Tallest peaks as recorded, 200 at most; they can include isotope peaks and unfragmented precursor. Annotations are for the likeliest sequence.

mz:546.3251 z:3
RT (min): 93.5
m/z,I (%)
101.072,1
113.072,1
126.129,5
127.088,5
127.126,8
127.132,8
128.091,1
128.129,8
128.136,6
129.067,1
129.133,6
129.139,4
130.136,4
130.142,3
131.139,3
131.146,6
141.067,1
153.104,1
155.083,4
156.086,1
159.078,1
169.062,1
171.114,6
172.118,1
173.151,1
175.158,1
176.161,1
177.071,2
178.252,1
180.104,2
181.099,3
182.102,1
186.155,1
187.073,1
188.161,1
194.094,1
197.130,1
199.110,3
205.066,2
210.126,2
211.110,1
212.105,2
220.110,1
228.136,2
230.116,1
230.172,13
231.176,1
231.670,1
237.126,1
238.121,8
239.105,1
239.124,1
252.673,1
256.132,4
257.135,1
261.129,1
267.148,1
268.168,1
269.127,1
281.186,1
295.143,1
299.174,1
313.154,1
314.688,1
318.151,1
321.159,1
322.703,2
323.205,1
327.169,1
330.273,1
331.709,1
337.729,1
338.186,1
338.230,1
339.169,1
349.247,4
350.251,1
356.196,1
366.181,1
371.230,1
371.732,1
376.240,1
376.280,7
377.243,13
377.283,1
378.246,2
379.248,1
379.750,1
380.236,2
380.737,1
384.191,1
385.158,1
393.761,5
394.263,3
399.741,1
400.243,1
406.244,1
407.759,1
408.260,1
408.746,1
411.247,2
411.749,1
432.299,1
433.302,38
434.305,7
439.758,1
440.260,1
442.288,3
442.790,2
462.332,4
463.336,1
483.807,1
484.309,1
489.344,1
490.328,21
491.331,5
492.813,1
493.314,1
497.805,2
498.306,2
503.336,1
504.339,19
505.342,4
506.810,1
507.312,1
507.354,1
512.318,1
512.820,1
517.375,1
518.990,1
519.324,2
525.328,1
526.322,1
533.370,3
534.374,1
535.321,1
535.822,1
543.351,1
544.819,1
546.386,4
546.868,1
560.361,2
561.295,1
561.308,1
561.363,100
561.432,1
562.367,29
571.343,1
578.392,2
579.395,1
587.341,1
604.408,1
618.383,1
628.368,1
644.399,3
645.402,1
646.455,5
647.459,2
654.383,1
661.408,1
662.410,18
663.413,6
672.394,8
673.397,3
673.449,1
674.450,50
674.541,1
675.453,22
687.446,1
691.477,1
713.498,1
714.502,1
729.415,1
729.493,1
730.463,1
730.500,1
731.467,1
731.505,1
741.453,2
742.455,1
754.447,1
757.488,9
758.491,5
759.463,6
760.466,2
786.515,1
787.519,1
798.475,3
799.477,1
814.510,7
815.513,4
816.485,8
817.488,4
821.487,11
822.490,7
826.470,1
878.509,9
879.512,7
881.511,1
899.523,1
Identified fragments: 561.363: b3 | 674.450: b4 | 433.302: y2 | 562.367: b3 13C | 675.453: b4 13C | 490.328: b2 | 504.339: y3 | 662.410: y5 | 377.243: b1 | 230.172: whole tag | 821.487: b5 | 878.509: b6 | 757.488: b5-64 | 128.129: tag reporter | 816.485: y7 | 127.126: tag reporter | 238.121: int GPT-18 | 127.132: tag reporter | 822.490: b5 13C | 434.305: y2 13C | 879.512: b6 13C | 376.280: y1 | 814.510: b6-64 | 663.413: y5 13C | 171.114: int PT-28 | 129.133: tag reporter | 759.463: y6 | 128.136: tag reporter | 131.146: tag reporter | 491.331: b2 13C | 126.129: tag reporter | 646.455: a4 | 127.088: int GP-28 | 758.491: b5-64 13C | 817.488: y7 13C | 462.332: a2 | 815.513: b6-64 13C | 155.083: int GP | 505.342: y3 13C | 256.132: int GPT | 349.247: a1 | 129.139: tag reporter | 130.136: tag reporter | 533.370: a3 | 644.399: y5-18 | 131.139: tag reporter | 130.142: tag reporter | 181.099: int PT-18 | 798.475: y7-18 | 199.110: int PT | 205.066: int M(+15.99)G | 760.466: y6 13C | 380.236: y6(2+) | 378.246: b1 13C | 177.071: int M(+15.99)G-28 | 647.459: a4 13C | 322.703: y5-18(2+) | 212.105: int TGA-18 | 741.453: y6-18 | 799.477: y7-18 13C | 141.067: int TG-18 | 380.737: y6(2+) 13C | 377.283: y1 13C | 645.402: y5-18 13C | 159.078: int TG | 399.741: y7-18(2+) | 463.336: a2 13C | 239.124: int GPT-18 13C | 534.374: a3 13C | 231.176: whole tag 13C | 313.154: int GPTG | 742.455: y6-18 13C | 323.205: y5-18(2+) 13C | 318.151: int LM(+15.99)G | 327.169: int PTGA | 384.191: int PTGAG | 350.251: a1 13C | 281.186: y4(2+) | 543.351: b3-18 | 172.118: int PT-28 13C | 371.230: y6-18(2+) | 400.243: y7-18(2+) 13C | 257.135: int GPT 13C | 261.129: int LM(+15.99) | 252.673: y3(2+) | 129.067: int GA | 101.072: int GA-28 | 379.248: b1 13C2 | 408.746: y7(2+) | 899.523: y8-64 | 371.732: y6-18(2+) 13C | 230.116: int TGA | 331.709: y5(2+) | 128.091: int GP-28 13C | 182.102: int PT-18 13C | 156.086: int GP 13C
Assignment: (+229.16)-FIALM(+15.99)GPTGAGK(+229.16) 98%
Molecular formula: C69[13C]8H127N15[15N]2O19S | Precursor error: +6.8 ppm | Intensity explained: 86% | Bond coverage: 11 of 11 | From protein: ABC transporter related (Dhaf_3888, B8FSB6) | Organism: Desulfitobacterium hafniense | Stretches of unproven order: none

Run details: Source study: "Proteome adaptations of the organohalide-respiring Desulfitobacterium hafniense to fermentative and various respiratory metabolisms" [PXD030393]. The sample is from Desulfitobacterium hafniense DCB-2. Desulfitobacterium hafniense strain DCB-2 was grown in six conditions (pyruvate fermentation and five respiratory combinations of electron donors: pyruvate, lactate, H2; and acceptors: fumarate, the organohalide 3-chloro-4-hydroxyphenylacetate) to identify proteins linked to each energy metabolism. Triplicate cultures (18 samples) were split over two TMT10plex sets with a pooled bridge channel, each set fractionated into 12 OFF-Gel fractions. The sample: strain: DCB-2; material: cells; extract: OFF-Gel peptide fraction; fraction: 12. The digesting enzyme was trypsin. Instrument used: Orbitrap Fusion Lumos. Fragmentation used: HCD.